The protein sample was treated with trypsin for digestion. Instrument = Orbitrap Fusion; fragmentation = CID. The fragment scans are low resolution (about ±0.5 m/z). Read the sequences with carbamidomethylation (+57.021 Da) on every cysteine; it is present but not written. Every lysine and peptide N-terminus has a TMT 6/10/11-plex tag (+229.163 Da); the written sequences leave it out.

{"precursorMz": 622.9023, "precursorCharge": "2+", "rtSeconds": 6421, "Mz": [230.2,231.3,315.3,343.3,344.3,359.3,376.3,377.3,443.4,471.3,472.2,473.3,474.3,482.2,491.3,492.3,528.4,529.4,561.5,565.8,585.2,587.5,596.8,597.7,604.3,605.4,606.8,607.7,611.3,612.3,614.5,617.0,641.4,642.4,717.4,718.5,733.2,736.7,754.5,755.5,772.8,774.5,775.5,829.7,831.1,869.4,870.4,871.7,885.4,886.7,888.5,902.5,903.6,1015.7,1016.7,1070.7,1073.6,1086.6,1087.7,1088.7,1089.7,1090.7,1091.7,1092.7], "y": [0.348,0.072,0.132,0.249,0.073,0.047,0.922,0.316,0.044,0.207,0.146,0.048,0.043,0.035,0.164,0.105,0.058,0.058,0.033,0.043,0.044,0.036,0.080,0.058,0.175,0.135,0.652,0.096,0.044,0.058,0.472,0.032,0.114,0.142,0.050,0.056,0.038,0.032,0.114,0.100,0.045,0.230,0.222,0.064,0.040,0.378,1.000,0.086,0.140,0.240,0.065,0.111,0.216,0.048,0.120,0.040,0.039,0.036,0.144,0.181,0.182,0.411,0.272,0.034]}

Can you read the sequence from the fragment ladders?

With a charge of 2+, the precursor at m/z 622.9023 amounts to 1243.790 Da as a neutral molecule.

For the y series, read from the C-terminus and start from water plus a proton (19.018):
y1 376.3: +357.3 = K(+229.16)
y2 491.3: +115.0 = D
y3 604.3: +113.0 = L/I
y4 717.4: +113.1 = L/I
y5 774.5: +57.1 = G
y6 902.5: +128.0 = Q
The whole peptide (MH+) lies 342.3 above the last y ion, matching L/I with the terminal +229.16

For the b series, read from the N-terminus and start from a proton (1.007):
b1 343.3: +342.3 = L/I with the terminal +229.16
b2 471.3: +128.0 = Q
b3 528.4: +57.1 = G
b4 641.4: +113.0 = L/I
b5 754.5: +113.1 = L/I
MH+ minus water minus the last b ion: 472.3 = possibly D + K(+229.16)

Record: peptide LQGLLDK, matched; mass 1243.791 Da, calculated. Note that the steps do not separate L from I.

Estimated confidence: 0.99
Ion assignments: a1 = 315.3, b1 = 343.3, y1 = 376.3, y1 M+1 = 377.3, a2 = 443.4, b2 = 471.3, y2 = 491.3, b3 = 528.4, y3-NH3 = 587.5, y3 = 604.3, b4 = 641.4, y4 = 717.4, b5 = 754.5, y5 = 774.5, y6 = 902.5